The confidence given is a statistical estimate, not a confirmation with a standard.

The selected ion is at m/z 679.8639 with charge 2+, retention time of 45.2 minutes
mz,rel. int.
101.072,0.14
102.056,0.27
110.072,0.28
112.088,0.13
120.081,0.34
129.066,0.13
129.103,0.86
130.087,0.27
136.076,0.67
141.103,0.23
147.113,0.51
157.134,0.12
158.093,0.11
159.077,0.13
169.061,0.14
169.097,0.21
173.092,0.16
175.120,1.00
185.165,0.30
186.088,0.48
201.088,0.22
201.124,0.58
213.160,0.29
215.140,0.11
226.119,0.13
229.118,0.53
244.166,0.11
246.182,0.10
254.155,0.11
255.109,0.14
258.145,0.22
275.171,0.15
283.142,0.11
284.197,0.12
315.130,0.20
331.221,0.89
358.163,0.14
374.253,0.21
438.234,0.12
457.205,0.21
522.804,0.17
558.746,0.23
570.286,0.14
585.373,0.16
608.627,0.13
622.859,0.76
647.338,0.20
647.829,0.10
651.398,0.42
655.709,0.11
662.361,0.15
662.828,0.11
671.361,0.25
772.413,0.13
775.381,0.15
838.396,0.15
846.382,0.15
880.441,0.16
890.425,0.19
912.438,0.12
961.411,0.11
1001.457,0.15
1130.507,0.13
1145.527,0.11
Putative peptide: GQEAAIMLVDRR (confidence 0.99)
Chemical formula: C56H99N19O18S; Precursor mass error: -0.3 ppm; Matched intensity: 26%; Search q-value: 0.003; Protein match: NECAP PHear domain-containing protein (Esi_0037_0016, D8LLJ9); Species: Ectocarpus siliculosus; Precursor neutral mass: 1357.713 Da; Residues whose order the peaks leave open: G1-Q2, M7-D10
What each peak is: 175.12 = y(1); 331.22 = y(2); 522.80 = y(9)++; 186.09 = b(2); 315.13 = b(3); 457.21 = b(5); 570.29 = b(6); 772.41 = y(6)-NH3; 169.06 = b(2)-NH3; 158.09 = a(2); 101.07 = Q immonium; 102.06 = E immonium; 112.09 = R-NH3 immonium

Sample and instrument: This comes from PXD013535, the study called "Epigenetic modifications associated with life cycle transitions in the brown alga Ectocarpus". Species: Ectocarpus siliculosus. Recorded for this sample: strain: Ec32; material: histones from isolated nuclei; extract: acid-extracted histones, SDS-PAGE gel band, protease digest. Proteins were cut into peptides with trypsin. The mass spectrometer used was Q Exactive HF-X, with HCD as the fragmentation method.